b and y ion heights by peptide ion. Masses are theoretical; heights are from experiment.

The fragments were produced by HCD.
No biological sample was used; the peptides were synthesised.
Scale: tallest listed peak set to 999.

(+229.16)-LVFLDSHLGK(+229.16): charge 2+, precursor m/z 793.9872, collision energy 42
```text
343.254 (999) <b1>
376.276 (240) <y1>
433.297 (699) <y2>
442.323 (669) <b2>
546.381 (410) <y3>
589.391 (390) <b3>
683.440 (190) <y4>
702.475 (110) <b4>
770.472 (320) <y5>
817.502 (470) <b5>
885.499 (120) <y6>
904.534 (180) <b6>
998.583 (60) <y7>
1041.593 (100) <b7>
1145.652 (70) <y8>
1154.677 (30) <b8>
1211.699 (20) <b9>
1244.720 (40) <y9>
```

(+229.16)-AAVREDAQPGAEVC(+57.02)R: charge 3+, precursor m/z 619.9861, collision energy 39
```text
175.119 (569) <y1>
301.207 (230) <b1>
314.211 (160) <b4++>
335.150 (130) <y2>
372.244 (529) <b2>
378.732 (80) <b5++>
394.690 (40) <y7++>
434.218 (350) <y3>
436.245 (999) <b6++>
471.313 (430) <b3>
471.764 (150) <b7++>
535.793 (480) <b8++>
563.261 (100) <y4>
584.320 (60) <b9++>
612.830 (410) <b10++>
648.349 (270) <b11++>
691.319 (370) <y6>
694.323 (10) <y12++>
712.870 (230) <b12++>
743.857 (10) <y13++>
756.457 (20) <b5>
779.376 (30) <y14++>
788.372 (929) <y7>
842.420 (60) <b14++>
871.484 (120) <b6>
916.431 (110) <y8>
942.521 (70) <b7>
987.468 (410) <y9>
1070.579 (120) <b8>
1102.495 (70) <y10>
1224.653 (20) <b10>
1231.537 (80) <y11>
1295.691 (20) <b11>
1424.733 (20) <b12>
```

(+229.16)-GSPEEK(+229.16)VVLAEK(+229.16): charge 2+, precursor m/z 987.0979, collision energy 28
```text
287.192 (110) <b1>
374.224 (360) <b2>
376.276 (999) <y1>
505.318 (330) <y2>
543.813 (70) <b6++>
576.355 (500) <y3>
593.348 (150) <b7++>
600.319 (180) <b4>
622.921 (290) <y7++>
642.882 (250) <b8++>
687.442 (230) <y8++>
689.440 (430) <y4>
699.424 (250) <b9++>
729.362 (210) <b5>
734.942 (220) <b10++>
788.508 (340) <y5>
799.464 (250) <b11++>
800.490 (649) <y10++>
844.006 (230) <y11++>
887.576 (220) <y6>
1086.620 (360) <b6>
1185.688 (450) <b7>
1244.834 (190) <y7>
1284.756 (519) <b8>
1373.877 (150) <y8>
1397.840 (420) <b9>
1468.878 (270) <b10>
1502.919 (40) <y9>
1597.920 (340) <b11>
1599.972 (280) <y10>
1687.004 (60) <y11>
```

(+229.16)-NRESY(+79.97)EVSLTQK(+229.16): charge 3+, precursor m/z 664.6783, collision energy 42
```text
250.661 (140) <b2++>
252.671 (20) <y2++>
303.195 (40) <y3++>
315.182 (120) <b3++>
344.213 (70) <b1>
358.698 (220) <b4++>
376.276 (929) <y1>
480.213 (210) <b5++>
500.314 (70) <b2>
504.334 (649) <y2>
544.734 (999) <b6++>
594.268 (280) <b7++>
605.382 (979) <y3>
637.784 (260) <b8++>
682.339 (30) <y9++>
694.326 (30) <b9++>
716.389 (20) <b4>
718.466 (270) <y4>
805.498 (350) <y5>
904.567 (70) <y6>
959.419 (20) <b5>
1088.461 (150) <b6>
1187.530 (50) <b7>
1274.562 (30) <b8>
```

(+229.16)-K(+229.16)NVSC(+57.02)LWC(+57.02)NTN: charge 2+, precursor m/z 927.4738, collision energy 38
```text
133.061 (90) <y1>
234.108 (90) <y2>
508.182 (30) <y4>
524.305 (999) <b5++>
580.847 (659) <b6++>
587.428 (210) <b1>
673.886 (260) <b7++>
701.471 (180) <b2>
753.902 (110) <b8++>
800.539 (130) <b3>
810.923 (90) <b9++>
861.447 (20) <b10++>
887.571 (130) <b4>
1047.602 (250) <b5>
1160.686 (180) <b6>
1346.766 (50) <b7>
```

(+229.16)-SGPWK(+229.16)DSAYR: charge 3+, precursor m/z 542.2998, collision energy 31
```text
175.119 (379) <y1>
317.202 (69) <b1>
374.224 (69) <b2>
496.251 (655) <y4>
507.810 (103) <b5++>
565.324 (999) <b6++>
608.840 (172) <b7++>
611.278 (34) <y5>
626.338 (69) <y8++>
644.359 (551) <b8++>
654.849 (138) <y9++>
725.890 (448) <b9++>
```

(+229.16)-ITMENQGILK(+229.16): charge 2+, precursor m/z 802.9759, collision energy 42
```text
343.254 (829) <b1>
376.276 (999) <y1>
444.302 (659) <b2>
489.360 (689) <y2>
575.342 (290) <b3>
602.444 (120) <y3>
659.465 (320) <y4>
704.385 (340) <b4>
787.524 (80) <y5>
818.428 (260) <b5>
901.567 (90) <y6>
946.487 (150) <b6>
1003.508 (300) <b7>
1030.609 (40) <y7>
1116.592 (100) <b8>
1161.650 (30) <y8>
1229.676 (30) <b9>
1262.698 (60) <y9>
```

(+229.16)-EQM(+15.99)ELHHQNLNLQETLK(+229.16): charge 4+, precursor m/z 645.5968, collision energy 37
```text
245.184 (20) <y2++>
359.213 (20) <b1>
376.276 (999) <y1>
426.875 (50) <b8+++>
464.889 (260) <b9+++>
487.271 (60) <b2>
489.360 (470) <y2>
502.584 (90) <b10+++>
507.250 (60) <b6++>
540.598 (140) <b11+++>
575.779 (140) <b7++>
578.293 (100) <b12+++>
590.407 (509) <y3>
639.809 (190) <b8++>
696.830 (450) <b9++>
719.450 (490) <y4>
753.372 (200) <b10++>
763.349 (100) <b4>
810.393 (500) <b11++>
847.509 (90) <y5>
866.936 (150) <b12++>
876.433 (100) <b5>
930.965 (40) <b13++>
1013.492 (150) <b6>
1150.551 (30) <b7>
```

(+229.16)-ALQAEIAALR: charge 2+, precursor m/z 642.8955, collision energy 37
```text
175.119 (929) <y1>
272.184 (90) <y5++>
288.203 (70) <y2>
301.207 (639) <b1>
359.240 (60) <y3>
372.224 (170) <y7++>
414.291 (290) <b2>
430.277 (90) <y4>
542.350 (280) <b3>
543.361 (490) <y5>
613.387 (230) <b4>
672.404 (50) <y6>
742.430 (699) <b5>
743.441 (999) <y7>
855.514 (220) <b6>
871.500 (110) <y8>
926.551 (170) <b7>
984.584 (120) <y9>
997.588 (120) <b8>
```

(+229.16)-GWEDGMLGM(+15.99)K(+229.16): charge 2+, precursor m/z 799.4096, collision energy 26
```text
287.192 (160) <b1>
376.276 (310) <y1>
473.271 (110) <b2>
580.333 (160) <y3>
602.314 (190) <b3>
693.417 (80) <y4>
717.341 (999) <b4>
881.479 (470) <y6>
905.402 (190) <b6>
996.506 (100) <y7>
1018.487 (200) <b7>
1075.508 (90) <b8>
1125.548 (80) <y8>
1222.543 (70) <b9>
1311.627 (30) <y9>
```

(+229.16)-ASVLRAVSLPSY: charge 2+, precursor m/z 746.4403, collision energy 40
```text
182.081 (220) <y1>
269.113 (669) <y2>
301.207 (659) <b1>
366.166 (999) <y3>
388.239 (370) <b2>
414.269 (180) <b6++>
463.803 (160) <b7++>
479.250 (70) <y4>
487.308 (799) <b3>
507.319 (659) <b8++>
563.861 (220) <b9++>
600.392 (400) <b4>
612.387 (130) <b10++>
655.903 (130) <b11++>
756.493 (90) <b5>
892.489 (30) <y8>
926.598 (50) <b7>
1005.573 (50) <y9>
1013.630 (170) <b8>
1104.641 (30) <y10>
1126.715 (90) <b9>
1191.673 (140) <y11>
```

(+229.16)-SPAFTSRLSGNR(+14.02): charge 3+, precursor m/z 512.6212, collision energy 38
```text
189.135 (689) <y1>
303.178 (40) <y2>
317.202 (579) <b1>
358.712 (80) <y6++>
360.199 (210) <y3>
402.228 (100) <y7++>
414.255 (20) <b2>
447.231 (759) <y4>
452.752 (50) <y8++>
485.292 (999) <b3>
488.774 (340) <b7++>
526.286 (70) <y9++>
545.316 (50) <b8++>
560.315 (679) <y5>
561.804 (70) <y10++>
588.832 (50) <b9++>
610.331 (859) <y11++>
617.343 (120) <b10++>
632.361 (619) <b4>
674.365 (440) <b11++>
733.408 (150) <b5>
820.440 (60) <b6>
```

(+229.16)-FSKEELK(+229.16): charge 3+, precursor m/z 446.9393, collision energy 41
```text
361.208 (130) <b4++>
376.276 (999) <y1>
377.239 (370) <b1>
425.729 (30) <b5++>
464.271 (270) <b2>
489.360 (400) <y2>
592.366 (180) <b3>
618.402 (170) <y3>
721.408 (40) <b4>
747.445 (40) <y4>
```